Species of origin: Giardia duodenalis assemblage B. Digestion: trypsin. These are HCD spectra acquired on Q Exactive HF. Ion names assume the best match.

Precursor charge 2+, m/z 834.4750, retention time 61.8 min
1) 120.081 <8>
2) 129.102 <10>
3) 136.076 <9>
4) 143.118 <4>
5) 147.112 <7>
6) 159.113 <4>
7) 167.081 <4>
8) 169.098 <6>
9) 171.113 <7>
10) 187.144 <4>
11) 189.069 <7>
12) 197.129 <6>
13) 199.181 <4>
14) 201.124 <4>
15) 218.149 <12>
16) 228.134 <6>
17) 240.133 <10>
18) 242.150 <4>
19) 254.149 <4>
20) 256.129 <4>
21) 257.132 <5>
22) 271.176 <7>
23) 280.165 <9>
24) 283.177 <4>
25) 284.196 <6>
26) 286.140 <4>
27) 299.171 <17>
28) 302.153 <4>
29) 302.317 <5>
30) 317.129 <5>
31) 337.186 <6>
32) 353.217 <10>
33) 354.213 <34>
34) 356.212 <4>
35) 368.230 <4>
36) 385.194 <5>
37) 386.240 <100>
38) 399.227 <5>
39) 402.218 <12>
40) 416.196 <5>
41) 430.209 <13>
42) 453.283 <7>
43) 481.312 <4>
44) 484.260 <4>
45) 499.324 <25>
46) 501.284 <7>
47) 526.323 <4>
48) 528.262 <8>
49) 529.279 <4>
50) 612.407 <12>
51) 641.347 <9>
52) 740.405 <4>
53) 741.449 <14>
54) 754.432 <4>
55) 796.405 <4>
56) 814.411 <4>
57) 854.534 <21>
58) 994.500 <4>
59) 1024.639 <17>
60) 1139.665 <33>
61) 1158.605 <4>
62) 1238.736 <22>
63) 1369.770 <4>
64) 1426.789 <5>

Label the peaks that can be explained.
y1-H2O	129.102
GL-CO internal	143.118
y1	147.112
PA internal	169.098
GL internal	171.113
GM internal	189.069
y2-NH3	201.124
y2	218.149
GLG internal	228.134
PAA internal	240.133
b3	242.150
y3-H2O	271.176
GLL internal	284.196
DGL internal	286.140
b4	299.171
LGM internal	302.153
LPAA internal	353.217
y4-H2O	368.230
y4	386.240
a5	402.218
b5	430.209
y5	499.324
a6	501.284
b6	529.279
y6	612.407
y7	741.449
b9-H2O	796.405
b9	814.411
y8	854.534
y10	1024.639
y11	1139.665
y12	1238.736
y13	1369.770
y14	1426.789

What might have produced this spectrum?
AGLGMVDGLLEILPAAK (prob. 99%)

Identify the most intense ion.
Peak m/z 386.240 -> y4: the last 4 residues (PAAK), charge 1+.

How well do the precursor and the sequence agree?
The calculated m/z equals 834.4737; accordingly, the error equals +1.6 ppm.